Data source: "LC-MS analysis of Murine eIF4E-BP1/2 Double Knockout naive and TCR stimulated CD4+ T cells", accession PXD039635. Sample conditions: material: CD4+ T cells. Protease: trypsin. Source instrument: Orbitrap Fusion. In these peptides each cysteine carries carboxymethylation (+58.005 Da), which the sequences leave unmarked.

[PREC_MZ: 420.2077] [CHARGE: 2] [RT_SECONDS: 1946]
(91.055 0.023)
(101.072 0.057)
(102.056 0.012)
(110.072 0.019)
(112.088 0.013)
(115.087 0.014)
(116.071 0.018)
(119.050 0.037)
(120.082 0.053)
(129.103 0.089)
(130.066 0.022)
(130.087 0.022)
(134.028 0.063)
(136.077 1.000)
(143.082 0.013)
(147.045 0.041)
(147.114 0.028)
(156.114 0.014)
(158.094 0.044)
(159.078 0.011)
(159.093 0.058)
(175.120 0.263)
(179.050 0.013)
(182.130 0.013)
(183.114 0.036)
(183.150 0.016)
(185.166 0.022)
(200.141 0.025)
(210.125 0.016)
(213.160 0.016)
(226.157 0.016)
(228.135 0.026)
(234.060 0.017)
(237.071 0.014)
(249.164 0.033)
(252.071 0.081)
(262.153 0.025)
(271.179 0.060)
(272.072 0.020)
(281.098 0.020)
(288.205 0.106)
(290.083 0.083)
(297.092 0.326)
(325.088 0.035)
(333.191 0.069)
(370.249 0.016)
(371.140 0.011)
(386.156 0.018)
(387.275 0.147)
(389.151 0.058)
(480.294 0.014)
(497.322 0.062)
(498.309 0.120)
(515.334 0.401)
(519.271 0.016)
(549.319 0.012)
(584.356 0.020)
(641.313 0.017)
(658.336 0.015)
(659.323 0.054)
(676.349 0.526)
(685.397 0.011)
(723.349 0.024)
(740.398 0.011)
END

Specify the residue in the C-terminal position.
That is arginine (R).

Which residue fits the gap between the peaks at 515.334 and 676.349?
The observed gap, 161.015, agrees with the residue mass of cysteine (C) with carboxymethylation, 161.015.

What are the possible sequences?
YCAGLVR - good, 90% / YCAGVLR - speculative, 5%

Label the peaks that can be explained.
m/z 112.09: Imm-R-NH3
m/z 136.08: Imm-Y
m/z 158.09: y1-NH3
m/z 175.12: y1
m/z 185.17: int. LV-CO
m/z 213.16: int. LV
m/z 290.08: int. CAG
m/z 297.09: a2
m/z 325.09: b2
m/z 370.25: y3-NH3
m/z 387.28: y3
m/z 498.31: y5-NH3
m/z 515.33: y5
m/z 659.32: y6-NH3
m/z 676.35: y6